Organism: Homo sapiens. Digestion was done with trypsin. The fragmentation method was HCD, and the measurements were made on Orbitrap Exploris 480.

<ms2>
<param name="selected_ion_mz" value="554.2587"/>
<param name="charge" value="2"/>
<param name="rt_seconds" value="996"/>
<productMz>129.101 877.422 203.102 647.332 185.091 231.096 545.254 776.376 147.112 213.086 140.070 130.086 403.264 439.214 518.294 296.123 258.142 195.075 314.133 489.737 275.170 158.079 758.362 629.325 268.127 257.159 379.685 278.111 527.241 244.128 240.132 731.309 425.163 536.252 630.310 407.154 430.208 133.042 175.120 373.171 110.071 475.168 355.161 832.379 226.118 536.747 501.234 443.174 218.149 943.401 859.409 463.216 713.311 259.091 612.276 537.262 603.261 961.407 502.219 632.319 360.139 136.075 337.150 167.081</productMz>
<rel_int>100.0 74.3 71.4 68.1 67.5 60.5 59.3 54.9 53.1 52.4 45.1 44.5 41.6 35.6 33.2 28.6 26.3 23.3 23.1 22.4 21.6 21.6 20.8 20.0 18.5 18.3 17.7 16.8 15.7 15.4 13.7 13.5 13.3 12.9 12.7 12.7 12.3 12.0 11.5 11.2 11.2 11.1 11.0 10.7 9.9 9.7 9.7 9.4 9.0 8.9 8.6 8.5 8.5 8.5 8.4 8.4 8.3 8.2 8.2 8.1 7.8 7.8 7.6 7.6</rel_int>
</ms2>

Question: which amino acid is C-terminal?
K (lysine).

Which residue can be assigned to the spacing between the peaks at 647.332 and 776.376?
Peak-to-peak difference 129.044; matches glutamate (E), residue mass 129.043.

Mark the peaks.
| m/z | ion |
|---|---|
| 129.101 | y1-H2O |
| 130.086 | y1-NH3 |
| 147.112 | y1 |
| 203.102 | a2 |
| 213.086 | b2-H2O |
| 231.096 | b2 |
| 244.128 | internal-DK |
| 257.159 | y2-H2O |
| 258.142 | y2-NH3 |
| 259.091 | internal-EE |
| 275.170 | y2 |
| 314.133 | b3-H2O |
| 355.161 | internal-EDK-H2O |
| 360.139 | internal-TEE |
| 373.171 | internal-EDK |
| 379.685 | y6-H2O²⁺ |
| 403.264 | y3 |
| 430.208 | y7-H2O²⁺ |
| 439.214 | y7²⁺ |
| 443.174 | b4-H2O |
| 475.168 | internal-TEED |
| 489.737 | y8²⁺ |
| 518.294 | y4 |
| 545.254 | prec-H2O²⁺ |
| 629.325 | y5-H2O |
| 630.310 | y5-NH3 |
| 647.332 | y5 |
| 758.362 | y6-H2O |
| 776.376 | y6 |
| 859.409 | y7-H2O |
| 877.422 | y7 |
| 943.401 | b8-H2O |
| 961.407 | b8 |

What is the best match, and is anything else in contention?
{"ETTEEDKQK": "99%"}

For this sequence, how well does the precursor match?
The error is -5.7 ppm, given a calculated m/z of 554.2619.

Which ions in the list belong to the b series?
b2 and b8.